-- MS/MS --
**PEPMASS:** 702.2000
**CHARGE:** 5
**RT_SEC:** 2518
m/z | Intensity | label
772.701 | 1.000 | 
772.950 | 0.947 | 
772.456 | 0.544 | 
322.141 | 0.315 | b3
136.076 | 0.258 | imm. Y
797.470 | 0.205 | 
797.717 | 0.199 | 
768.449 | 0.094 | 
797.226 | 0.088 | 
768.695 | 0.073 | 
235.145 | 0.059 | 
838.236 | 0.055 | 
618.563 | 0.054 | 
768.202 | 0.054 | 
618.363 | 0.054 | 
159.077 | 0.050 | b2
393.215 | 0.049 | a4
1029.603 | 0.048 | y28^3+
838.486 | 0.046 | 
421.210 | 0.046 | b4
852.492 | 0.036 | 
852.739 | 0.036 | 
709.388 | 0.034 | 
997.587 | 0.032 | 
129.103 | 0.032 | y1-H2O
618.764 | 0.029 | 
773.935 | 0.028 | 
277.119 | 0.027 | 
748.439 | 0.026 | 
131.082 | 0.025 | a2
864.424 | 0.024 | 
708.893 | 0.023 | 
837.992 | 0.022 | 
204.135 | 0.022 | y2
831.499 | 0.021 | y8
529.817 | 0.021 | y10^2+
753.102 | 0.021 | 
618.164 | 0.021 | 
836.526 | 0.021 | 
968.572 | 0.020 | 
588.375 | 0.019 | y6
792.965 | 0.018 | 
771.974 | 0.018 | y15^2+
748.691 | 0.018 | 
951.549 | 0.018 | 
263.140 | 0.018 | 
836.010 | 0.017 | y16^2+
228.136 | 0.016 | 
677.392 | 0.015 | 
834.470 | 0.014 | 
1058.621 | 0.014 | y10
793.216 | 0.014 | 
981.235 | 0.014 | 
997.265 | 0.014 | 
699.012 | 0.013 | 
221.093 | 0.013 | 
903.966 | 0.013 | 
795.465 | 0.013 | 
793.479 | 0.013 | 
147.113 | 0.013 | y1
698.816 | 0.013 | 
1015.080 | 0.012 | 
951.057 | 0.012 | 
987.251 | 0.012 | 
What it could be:
* TGYVPSNYVERKNSLKKGSLVKNLKDTLGLGK	fairly high
Elemental formula: C156H264N44O47 | Theoretical neutral mass: 3505.9621 Da | Order not shown by the fragments: T1-G2, P5-K16, G18-K22, N23-L24, K25-D26, T27-L30

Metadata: The biological source of the sample is Homo sapiens. Protease for the digest: trypsin. Fragmented by HCD.